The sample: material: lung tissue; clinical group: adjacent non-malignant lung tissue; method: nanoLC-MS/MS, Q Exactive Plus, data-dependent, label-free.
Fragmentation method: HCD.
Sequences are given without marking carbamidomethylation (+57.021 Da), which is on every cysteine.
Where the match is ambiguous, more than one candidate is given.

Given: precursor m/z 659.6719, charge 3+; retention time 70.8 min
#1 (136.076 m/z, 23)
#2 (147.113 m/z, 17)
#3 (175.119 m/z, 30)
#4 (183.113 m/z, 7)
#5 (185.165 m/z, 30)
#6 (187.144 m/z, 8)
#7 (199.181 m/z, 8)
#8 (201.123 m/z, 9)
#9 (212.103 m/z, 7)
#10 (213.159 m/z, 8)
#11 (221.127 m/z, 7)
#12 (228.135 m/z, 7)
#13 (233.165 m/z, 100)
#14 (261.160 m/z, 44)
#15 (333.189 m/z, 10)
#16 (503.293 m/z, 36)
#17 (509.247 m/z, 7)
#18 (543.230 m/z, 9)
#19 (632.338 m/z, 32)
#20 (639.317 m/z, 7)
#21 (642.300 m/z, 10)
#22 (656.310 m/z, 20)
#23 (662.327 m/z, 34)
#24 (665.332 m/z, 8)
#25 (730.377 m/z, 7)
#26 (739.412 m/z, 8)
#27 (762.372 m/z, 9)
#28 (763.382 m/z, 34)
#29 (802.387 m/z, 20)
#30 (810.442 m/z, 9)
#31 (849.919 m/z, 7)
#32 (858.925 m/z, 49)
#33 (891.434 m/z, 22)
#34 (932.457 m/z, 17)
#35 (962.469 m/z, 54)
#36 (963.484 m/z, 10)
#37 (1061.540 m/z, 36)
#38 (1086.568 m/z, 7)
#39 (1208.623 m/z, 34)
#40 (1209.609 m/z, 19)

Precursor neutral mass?
By the relation M = (m/z − 1.00728) × 3, M is 1975.994 Da.

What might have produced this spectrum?
LFLSNGHFVAQMEGLGTR
How sure: 99%

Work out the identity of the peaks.
175.119 (y1), 183.113 (LS-H2O internal), 201.123 (LS internal), 228.135 (GLG internal), 233.165 (a2), 261.160 (b2), 333.189 (y3), 503.293 (y5), 632.338 (b6), 763.382 (y7), 802.387 (y15^2), 849.919 (y16-H2O^2), 858.925 (y16^2), 891.434 (y8), 932.457 (y17^2), 962.469 (y9), 1061.540 (y10), 1086.568 (b10), 1208.623 (y11)

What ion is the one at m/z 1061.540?
The peak at m/z 1061.540 is the ion y10, which here means the last 10 residues (VAQMEGLGTR), charge 1+.

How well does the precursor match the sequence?
That is an error of 0.0 ppm, since the calculated m/z is 659.6719.

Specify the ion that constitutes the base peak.
The ion at m/z 233.165 is a2, corresponding to the first 2 residues (LF), charge 1+, minus CO.